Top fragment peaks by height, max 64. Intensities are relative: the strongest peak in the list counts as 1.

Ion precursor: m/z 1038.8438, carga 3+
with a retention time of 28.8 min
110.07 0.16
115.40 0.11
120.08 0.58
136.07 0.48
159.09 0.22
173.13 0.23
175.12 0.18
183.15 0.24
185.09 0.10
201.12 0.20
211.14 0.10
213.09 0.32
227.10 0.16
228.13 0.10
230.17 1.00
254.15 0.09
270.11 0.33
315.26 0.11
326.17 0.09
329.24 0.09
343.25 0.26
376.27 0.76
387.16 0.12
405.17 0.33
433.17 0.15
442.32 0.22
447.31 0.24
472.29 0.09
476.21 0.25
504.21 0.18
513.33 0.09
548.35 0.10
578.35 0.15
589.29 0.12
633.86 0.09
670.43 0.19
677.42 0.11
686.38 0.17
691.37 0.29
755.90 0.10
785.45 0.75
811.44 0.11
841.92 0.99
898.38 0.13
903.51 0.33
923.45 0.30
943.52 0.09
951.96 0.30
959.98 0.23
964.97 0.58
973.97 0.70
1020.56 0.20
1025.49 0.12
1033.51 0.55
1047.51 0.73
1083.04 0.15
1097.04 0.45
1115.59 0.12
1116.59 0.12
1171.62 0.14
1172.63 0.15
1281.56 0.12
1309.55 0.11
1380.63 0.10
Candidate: (+229.16)-LVIDDVRPEDEGDYTFVPDGYALSLS
Assignment confidence: 0.90
Mass error: -6.0 ppm; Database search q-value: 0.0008; Observed mass: 3113.510 Da
Interpreted peaks: tag ion 230.17; b13 2+ 841.92; b5 785.45; b16 2+ 1047.51; b15 2+ 973.97; b15-H2O 2+ 964.97; immonium F 120.08; immonium Y 136.07; b17 2+ 1097.04; int(PDG) 270.11; int(PD) 213.09; b14 2+ 923.45; b10 2+ 691.37; b1 343.25; b2 442.32; y2-H2O 201.12; b4 670.43; int(PDGYA) 504.21; int(PE) 227.10; int(PDGY) 433.17; a1 315.26; int(PD-CO) 185.09; b11 2+ 755.90; b9 2+ 633.86

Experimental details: They suggest casein labelled with tandem mass tags (TMT) and measured in four runs, possibly as a method or standard test. Cleaved with trypsin. Fragmentation type: HCD.